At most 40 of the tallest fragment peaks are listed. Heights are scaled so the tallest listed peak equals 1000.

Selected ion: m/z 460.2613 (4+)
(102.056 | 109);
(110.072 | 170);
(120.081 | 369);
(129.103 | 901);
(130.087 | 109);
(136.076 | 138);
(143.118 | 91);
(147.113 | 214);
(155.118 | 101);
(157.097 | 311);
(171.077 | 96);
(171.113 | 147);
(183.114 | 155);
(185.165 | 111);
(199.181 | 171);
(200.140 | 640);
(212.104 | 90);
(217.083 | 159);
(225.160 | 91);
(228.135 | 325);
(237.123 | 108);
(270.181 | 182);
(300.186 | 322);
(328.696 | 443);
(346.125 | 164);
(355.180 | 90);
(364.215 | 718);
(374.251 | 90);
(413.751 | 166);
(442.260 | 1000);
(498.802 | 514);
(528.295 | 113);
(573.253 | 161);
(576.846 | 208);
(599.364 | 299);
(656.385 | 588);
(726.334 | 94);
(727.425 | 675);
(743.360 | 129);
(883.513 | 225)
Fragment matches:
147.113 y1
374.251 y3
599.364 y5
300.186 y5²⁺
656.385 y6
328.696 y6²⁺
727.425 y7
364.215 y7²⁺
413.751 y8²⁺
883.513 y9
442.260 y9²⁺
498.802 y10²⁺
576.846 y12²⁺
228.135 b2
573.253 b5
743.360 b7
129.103 y1-H2O
130.087 y1-NH3
726.334 b7-NH3
200.140 a2
143.118 int(LG-CO)
157.097 int(GV)
171.113 int(LG)
217.083 int(TD)
270.181 int(LGV)
346.125 int(TDE)
102.056 imm(E)
Candidate: NITDELGVLGVAGPQARK
Reliability: high
Could also be: none in contention
Modifications: none; Molecular formula: C79H136N24O26; Theoretical neutral mass: 1837.0058 Da; Precursor mass error: +5.6 ppm; Explained intensity: 83%; Backbone bonds with an ion: 12 of 17; Species: Homo sapiens; Neutral mass: 1837.016 Da; Residues the ladder does not order: N1-I2, T3-E5, P14-Q15, A16-R17

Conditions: Sample origin: Homo sapiens. Recorded for this sample: method: Q Exactive, LC-MS/MS. Digestion enzyme: trypsin. MS/MS fragmentation: HCD.